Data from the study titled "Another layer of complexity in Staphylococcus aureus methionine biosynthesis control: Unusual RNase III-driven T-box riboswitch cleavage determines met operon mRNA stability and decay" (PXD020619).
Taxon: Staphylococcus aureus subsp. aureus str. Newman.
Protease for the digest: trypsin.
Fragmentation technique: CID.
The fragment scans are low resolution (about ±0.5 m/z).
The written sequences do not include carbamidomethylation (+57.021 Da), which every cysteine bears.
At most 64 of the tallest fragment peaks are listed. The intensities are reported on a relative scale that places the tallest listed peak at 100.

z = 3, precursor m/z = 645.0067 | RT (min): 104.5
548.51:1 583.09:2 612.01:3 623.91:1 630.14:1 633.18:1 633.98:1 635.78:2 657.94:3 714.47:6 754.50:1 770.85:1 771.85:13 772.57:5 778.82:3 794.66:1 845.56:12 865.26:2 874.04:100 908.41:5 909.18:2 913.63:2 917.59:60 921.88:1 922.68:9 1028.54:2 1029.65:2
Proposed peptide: VSGFDLNENYFVSGLK(+8.01)K(+8.01) (confidence 0.99)
PTMs: a heavy SILAC label on K16 and a heavy SILAC label on K17 | Formula: C76[13C]12H133N17[15N]4O27 | Calculated mass: 1931.9964 Da | Intensity explained: 83% | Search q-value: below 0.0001 | Neutral mass: 1931.998 Da | Order taken from the database: N7-K17
Annotated peaks: 612.01 = y16+++ | 657.94 = y11++ | 714.47 = y12++ | 771.85 = y13++ | 845.56 = y14++ | 874.04 = y15++ | 908.41 = y16-H2O++ | 917.59 = y16++